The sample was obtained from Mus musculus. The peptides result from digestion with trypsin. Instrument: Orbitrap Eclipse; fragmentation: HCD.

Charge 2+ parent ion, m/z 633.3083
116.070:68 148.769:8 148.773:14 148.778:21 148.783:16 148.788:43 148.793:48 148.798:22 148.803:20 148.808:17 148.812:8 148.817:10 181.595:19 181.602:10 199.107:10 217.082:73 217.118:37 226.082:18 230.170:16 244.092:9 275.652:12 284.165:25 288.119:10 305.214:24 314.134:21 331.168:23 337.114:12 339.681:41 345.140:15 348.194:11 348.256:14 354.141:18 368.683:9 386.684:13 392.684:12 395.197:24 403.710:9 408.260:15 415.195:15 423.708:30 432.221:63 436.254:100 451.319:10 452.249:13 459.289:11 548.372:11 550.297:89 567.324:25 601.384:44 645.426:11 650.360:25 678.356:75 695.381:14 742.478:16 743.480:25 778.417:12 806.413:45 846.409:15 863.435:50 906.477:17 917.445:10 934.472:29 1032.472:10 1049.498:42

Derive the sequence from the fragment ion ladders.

Precursor neutral mass is 1264.602 Da (m/z 633.3083, charge state 2+).

b fragments, read from the N-terminus, starting with one proton (1.007):
b1 436.254: +435.247 = M with the terminal +304.21
b2 550.297: +114.043 = N
b3 678.356: +128.059 = Q
b4 806.413: +128.057 = Q
b5 863.435: +57.022 = G
b6 934.472: +71.037 = A
b7 1049.498: +115.026 = D
Gap from the last b ion to MH+ - H2O: 198.10 = possibly P + T

Together the steps give (tmtpro)-MNQQGAD(198.10 Da), with each open stretch written as its mass.

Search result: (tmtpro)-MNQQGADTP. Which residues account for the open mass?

The gap of 198.10 is TP, calculated 198.100.
Peptide mass: 1264.604 Da (calculated).

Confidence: firm
Annotated peaks:
m/z 436.254: b1
m/z 550.297: b2
m/z 678.356: b3
m/z 116.070: y1
m/z 863.435: b5
m/z 806.413: b4
m/z 1049.498: b7
m/z 217.118: y2
m/z 934.472: b6
m/z 650.360: a3
m/z 305.214: cleaved tag
m/z 314.134: y3-H2O
m/z 906.477: a6
m/z 345.140: internal GADT
m/z 846.409: b5-NH3
m/z 408.260: a1
m/z 778.417: a4
m/z 1032.472: b7-NH3
m/z 917.445: b6-NH3
m/z 199.107: y2-H2O
m/z 288.119: internal ADT
m/z 244.092: internal GAD